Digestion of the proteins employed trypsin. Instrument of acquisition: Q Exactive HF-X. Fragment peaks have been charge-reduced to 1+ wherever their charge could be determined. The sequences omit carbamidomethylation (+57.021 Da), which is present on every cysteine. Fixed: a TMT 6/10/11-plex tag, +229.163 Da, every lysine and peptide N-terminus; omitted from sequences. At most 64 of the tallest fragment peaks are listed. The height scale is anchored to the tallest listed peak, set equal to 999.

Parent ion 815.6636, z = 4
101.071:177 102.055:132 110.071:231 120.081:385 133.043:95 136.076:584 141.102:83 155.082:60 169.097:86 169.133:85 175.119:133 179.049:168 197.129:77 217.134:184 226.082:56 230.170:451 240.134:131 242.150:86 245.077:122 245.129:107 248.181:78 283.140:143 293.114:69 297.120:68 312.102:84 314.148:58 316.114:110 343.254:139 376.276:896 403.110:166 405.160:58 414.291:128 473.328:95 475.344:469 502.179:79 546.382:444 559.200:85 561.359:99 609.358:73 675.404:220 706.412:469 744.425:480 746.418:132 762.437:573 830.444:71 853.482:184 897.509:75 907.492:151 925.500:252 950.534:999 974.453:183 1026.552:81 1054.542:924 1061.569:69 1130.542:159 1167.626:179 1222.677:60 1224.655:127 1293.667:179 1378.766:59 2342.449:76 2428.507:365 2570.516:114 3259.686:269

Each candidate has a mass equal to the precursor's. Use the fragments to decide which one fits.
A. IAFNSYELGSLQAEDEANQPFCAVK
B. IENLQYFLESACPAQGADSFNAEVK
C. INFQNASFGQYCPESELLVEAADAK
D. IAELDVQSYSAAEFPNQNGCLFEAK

A

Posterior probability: 99%
Fragment annotation: 101.071 is imm Q | 102.055 is imm E | 120.081 is imm F | 133.043 is imm C(cam) | 136.076 is imm Y | 217.134 is internal-PF-CO | 230.170 is intact tag | 242.150 is internal-LQ | 245.077 is internal-ED | 245.129 is internal-PF | 293.114 is internal-YE | 314.148 is internal-ANQ | 316.114 is internal-AED | 343.254 is b1 | 376.276 is y1 | 405.160 is internal-PFC | 414.291 is b2 | 475.344 is y2 | 546.382 is y3 | 561.359 is b3 | 675.404 is b4 | 706.412 is y4 | 744.425 is b5-H2O | 762.437 is b5 | 853.482 is y5 | 897.509 is a6 | 907.492 is b6-H2O | 925.500 is b6 | 950.534 is y6 | 1026.552 is a7 | 1054.542 is b7 | 1061.569 is y7-NH3 | 1167.626 is b8 | 1224.655 is b9 | 1293.667 is b10-H2O